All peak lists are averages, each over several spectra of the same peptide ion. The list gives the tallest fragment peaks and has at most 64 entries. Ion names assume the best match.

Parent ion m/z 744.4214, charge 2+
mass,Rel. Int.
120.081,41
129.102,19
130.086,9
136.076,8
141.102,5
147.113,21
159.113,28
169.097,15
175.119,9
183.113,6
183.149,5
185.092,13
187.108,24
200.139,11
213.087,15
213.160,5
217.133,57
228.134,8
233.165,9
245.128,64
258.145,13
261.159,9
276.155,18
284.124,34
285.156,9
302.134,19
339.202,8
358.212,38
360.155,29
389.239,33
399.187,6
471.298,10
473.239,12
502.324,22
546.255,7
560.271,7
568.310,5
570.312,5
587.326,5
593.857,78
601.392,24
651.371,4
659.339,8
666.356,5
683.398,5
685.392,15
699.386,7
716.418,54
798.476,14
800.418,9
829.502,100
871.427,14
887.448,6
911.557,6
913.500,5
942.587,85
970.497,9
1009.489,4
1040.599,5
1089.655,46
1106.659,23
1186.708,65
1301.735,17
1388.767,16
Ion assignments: 147.113 -> y1 +K; 276.155 -> y2 +E; 389.239 -> y3 +L; 502.324 -> y4 +I; 601.392 -> y5 +V; 716.418 -> y6 +D; 829.502 -> y7 +L; 942.587 -> y8 +L; 1089.655 -> y9 +F; 1186.708 -> y10 +P; 593.857 -> y10^2; 1301.735 -> y11 +D; 651.371 -> y11^2; 1388.767 -> y12 +S; 187.108 -> b2 +VS; 302.134 -> b3 +D; 399.187 -> b4 +P; 546.255 -> b5 +F; 659.339 -> b6 +L; 887.448 -> b8 +LD; 129.102 -> y1-H2O; 130.086 -> y1-NH3; 258.145 -> y2-H2O; 699.386 -> y6-NH3; 169.097 -> b2-H2O; 284.124 -> b3-H2O; 159.113 -> a2; 185.092 -> internal-DP-CO; 213.087 -> internal-DP; 213.160 -> internal-VI; 217.133 -> internal-PF-CO; 233.165 -> internal-FL-CO; 245.128 -> internal-PF; 261.159 -> internal-FL; 358.212 -> internal-PFL; 360.155 -> internal-DPF; 471.298 -> internal-PFLL; 473.239 -> internal-DPFL; 685.392 -> internal-PFLLDV; 120.081 -> F immonium
First choice: VSDPFLLDVILEK (secure, 99%)
Modified residues: none; Elemental formula: C70H114N14O21; Theoretical neutral mass: 1486.8283 Da; Explained intensity: 85%; Bond coverage: 12 of 12; Protein: Uncharacterized protein YciW (yciW, P76035); Protein positions: 35-47; Residues the ladder does not order: none

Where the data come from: Source species: Escherichia coli. For these spectra the fragmentation method was HCD.